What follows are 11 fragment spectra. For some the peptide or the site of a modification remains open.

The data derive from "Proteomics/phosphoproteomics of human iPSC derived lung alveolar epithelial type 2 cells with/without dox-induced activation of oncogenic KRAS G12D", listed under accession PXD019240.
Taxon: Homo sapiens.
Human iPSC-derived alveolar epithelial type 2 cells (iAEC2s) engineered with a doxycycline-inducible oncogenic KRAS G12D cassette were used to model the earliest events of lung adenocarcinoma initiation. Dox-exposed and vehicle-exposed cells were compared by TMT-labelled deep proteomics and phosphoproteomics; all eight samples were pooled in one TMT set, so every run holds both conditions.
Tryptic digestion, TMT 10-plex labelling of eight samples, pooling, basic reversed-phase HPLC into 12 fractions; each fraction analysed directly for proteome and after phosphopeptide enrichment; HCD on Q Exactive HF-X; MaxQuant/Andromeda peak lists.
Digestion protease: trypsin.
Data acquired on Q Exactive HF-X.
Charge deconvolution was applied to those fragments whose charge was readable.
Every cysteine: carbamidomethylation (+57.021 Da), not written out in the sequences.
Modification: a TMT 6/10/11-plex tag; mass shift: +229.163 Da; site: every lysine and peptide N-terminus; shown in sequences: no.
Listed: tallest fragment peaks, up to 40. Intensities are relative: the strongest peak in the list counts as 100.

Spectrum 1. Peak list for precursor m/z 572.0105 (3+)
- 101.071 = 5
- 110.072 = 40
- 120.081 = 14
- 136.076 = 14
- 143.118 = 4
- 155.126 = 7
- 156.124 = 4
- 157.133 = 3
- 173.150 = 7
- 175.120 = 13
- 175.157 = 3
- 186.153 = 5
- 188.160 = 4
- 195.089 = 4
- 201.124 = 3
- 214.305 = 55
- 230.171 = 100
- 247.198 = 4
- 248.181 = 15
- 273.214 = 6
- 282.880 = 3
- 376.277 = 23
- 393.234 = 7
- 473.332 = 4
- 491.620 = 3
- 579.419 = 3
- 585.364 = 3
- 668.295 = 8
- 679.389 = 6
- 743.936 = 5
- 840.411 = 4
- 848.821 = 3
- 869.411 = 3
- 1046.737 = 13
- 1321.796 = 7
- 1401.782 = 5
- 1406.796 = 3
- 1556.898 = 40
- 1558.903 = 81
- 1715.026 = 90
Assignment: YCDSLLKK (confidence 0.35)
Fragment assignments: imm(Y) = 136.076; whole tag = 230.171; y1 = 376.277; b1 = 393.234; b3 = 668.295; y5 = 1046.737; y7 = 1321.796

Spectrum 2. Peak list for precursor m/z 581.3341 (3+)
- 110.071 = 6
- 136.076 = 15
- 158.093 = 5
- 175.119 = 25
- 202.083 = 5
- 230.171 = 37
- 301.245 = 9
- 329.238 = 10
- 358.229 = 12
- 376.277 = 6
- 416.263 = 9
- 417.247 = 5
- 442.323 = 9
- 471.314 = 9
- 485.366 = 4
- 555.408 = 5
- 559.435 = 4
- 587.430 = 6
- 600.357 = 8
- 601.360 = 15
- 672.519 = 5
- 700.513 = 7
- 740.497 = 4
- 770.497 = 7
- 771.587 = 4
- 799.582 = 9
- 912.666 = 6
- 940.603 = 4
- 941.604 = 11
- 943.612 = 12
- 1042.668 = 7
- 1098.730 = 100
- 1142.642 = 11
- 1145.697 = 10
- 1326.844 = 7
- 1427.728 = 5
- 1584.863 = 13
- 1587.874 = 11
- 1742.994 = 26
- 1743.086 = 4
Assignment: unidentified

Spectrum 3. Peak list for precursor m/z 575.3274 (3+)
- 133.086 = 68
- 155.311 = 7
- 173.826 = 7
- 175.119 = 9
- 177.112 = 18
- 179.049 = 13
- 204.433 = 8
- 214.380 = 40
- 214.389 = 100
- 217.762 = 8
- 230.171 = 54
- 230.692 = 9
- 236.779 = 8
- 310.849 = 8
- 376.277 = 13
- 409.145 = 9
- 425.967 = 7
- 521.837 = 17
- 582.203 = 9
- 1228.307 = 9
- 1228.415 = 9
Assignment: unidentified

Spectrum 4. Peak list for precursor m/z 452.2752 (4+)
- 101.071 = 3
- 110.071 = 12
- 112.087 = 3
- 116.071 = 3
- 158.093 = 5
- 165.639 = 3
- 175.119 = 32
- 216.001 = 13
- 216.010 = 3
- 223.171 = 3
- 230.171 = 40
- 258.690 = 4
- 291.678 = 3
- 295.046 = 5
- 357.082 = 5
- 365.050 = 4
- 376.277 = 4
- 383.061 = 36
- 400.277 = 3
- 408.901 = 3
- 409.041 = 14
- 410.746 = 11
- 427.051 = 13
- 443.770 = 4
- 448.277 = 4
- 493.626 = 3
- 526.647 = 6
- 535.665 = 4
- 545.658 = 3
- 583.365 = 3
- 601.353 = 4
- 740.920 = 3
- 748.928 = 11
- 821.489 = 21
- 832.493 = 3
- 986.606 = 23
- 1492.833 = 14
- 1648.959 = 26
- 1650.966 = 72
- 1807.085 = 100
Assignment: VKQGDSNKSR (confidence 0.45)
Fragment assignments: imm(Q) = 101.071; imm(R-NH3) = 112.087; y1-NH3 = 158.093; y1 = 175.119; whole tag = 230.171; y5++ = 410.746; b5 = 986.606

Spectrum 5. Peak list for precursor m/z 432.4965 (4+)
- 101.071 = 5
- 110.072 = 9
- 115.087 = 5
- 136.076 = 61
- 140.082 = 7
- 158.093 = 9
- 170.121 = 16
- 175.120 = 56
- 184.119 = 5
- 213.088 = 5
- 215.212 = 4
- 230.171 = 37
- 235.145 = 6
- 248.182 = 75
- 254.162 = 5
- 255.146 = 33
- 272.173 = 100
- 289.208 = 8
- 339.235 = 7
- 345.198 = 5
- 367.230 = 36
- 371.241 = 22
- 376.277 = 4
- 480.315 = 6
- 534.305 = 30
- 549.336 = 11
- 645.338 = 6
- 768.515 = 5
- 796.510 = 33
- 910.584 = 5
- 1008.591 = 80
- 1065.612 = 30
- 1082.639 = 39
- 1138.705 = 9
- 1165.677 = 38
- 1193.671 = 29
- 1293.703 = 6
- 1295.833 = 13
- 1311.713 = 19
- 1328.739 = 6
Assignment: HLLCPSFLNQLR (confidence 0.40)
Fragment assignments: imm(Q) = 101.071; imm(H) = 110.072; y1-NH3 = 158.093; y1 = 175.120; b1++ = 184.119; whole tag = 230.171; a1 = 339.235; b1 = 367.230; b2 = 480.315; b9-H2O = 1293.703; b9 = 1311.713

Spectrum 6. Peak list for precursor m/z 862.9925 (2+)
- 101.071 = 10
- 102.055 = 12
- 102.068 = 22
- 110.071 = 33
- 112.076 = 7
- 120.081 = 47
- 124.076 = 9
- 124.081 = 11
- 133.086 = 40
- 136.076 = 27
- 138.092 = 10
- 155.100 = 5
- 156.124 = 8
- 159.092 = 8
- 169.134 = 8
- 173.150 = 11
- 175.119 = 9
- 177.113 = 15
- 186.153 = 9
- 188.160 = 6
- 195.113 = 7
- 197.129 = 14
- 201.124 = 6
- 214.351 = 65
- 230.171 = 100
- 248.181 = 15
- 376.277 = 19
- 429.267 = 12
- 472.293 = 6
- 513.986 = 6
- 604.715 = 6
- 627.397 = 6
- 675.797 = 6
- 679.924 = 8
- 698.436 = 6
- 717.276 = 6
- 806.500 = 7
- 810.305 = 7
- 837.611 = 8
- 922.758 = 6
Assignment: no reliable match

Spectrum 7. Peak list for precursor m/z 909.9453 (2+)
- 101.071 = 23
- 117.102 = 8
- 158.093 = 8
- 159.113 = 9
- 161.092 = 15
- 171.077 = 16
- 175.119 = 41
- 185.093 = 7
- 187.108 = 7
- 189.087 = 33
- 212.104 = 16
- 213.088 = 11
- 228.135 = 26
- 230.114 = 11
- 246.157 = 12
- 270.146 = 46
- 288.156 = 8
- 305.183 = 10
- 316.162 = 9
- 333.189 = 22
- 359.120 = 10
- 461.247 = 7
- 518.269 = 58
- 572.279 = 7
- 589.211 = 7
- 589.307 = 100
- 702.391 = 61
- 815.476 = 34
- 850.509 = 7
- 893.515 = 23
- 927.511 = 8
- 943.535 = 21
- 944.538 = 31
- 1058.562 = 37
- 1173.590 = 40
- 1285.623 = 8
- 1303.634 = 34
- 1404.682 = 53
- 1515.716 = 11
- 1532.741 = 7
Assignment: no confident match

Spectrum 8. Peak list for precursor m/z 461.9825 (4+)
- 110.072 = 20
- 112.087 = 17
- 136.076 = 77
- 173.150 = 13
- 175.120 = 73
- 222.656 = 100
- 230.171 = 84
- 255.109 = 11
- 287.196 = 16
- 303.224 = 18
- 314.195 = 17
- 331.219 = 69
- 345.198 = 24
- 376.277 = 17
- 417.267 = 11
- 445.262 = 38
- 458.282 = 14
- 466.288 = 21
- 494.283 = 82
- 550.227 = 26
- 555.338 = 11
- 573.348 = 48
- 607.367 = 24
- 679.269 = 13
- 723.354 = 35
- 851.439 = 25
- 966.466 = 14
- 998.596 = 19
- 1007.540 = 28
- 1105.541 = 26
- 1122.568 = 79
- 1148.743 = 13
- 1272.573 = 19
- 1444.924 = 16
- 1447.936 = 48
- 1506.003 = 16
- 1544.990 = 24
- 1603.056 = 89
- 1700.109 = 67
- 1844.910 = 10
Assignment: not identified

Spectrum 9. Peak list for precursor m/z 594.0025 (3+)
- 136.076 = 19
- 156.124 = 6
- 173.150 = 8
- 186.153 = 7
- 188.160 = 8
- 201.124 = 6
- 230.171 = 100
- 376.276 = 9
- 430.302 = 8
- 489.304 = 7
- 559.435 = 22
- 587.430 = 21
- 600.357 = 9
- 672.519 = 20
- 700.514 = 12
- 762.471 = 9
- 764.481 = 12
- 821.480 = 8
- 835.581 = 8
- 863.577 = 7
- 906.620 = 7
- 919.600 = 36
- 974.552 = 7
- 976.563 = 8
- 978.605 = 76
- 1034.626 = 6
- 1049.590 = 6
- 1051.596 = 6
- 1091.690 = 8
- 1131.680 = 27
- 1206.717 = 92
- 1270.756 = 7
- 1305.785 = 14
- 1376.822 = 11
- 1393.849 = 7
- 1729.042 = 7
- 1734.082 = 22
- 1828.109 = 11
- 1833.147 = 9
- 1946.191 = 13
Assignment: NGICQRIFGEK (confidence 0.30)
Fragment assignments: whole tag = 230.171; y1 = 376.276; y6 = 978.605

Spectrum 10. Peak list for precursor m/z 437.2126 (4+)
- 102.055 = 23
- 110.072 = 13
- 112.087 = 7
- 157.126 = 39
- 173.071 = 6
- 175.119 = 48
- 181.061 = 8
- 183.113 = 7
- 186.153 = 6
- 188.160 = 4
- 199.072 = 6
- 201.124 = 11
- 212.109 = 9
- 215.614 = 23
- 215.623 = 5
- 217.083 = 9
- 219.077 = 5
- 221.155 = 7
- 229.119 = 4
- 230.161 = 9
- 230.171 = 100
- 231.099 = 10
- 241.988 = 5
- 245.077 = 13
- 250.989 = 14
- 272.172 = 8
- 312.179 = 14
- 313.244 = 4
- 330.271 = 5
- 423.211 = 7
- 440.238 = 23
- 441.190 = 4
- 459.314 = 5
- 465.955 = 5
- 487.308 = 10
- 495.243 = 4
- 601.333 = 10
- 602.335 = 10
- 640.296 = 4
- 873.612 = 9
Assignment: not identified

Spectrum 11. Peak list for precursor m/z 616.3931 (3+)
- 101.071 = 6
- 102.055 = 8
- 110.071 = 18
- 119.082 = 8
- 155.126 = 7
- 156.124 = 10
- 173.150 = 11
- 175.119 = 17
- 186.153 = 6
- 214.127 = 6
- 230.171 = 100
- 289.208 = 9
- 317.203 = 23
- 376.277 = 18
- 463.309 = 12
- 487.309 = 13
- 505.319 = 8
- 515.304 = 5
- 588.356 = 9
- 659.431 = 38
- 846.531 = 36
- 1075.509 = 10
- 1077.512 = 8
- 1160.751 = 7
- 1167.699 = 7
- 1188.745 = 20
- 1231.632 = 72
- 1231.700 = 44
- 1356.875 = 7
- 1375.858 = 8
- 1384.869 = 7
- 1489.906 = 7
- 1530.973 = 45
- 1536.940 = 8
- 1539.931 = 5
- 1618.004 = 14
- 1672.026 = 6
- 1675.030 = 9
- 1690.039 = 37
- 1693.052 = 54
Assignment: no reliable match